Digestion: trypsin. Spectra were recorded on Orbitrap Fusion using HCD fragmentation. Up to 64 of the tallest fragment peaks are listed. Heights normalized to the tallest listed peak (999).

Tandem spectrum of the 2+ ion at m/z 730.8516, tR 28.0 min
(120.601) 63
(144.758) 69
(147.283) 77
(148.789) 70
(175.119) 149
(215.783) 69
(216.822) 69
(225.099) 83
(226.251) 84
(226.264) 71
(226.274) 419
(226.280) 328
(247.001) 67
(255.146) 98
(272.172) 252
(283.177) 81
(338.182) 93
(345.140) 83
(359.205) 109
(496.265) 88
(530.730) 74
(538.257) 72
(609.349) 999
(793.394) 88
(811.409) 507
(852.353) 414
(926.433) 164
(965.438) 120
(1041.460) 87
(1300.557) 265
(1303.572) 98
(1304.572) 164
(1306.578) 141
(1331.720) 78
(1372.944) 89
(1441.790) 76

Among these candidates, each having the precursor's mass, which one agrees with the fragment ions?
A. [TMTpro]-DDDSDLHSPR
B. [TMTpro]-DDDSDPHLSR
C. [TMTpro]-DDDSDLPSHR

Option A: [TMTpro]-DDDSDLHSPR.

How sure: very high, 99%
Labelled peaks: 175.119 (y1), 225.099 (internal HS), 255.146 (y2-NH3), 272.172 (y2), 338.182 (internal LHS), 359.205 (y3), 496.265 (y4), 609.349 (y5), 793.394 (y7-H2O), 811.409 (y7), 852.353 (b5), 926.433 (y8), 965.438 (b6), 1041.460 (y9)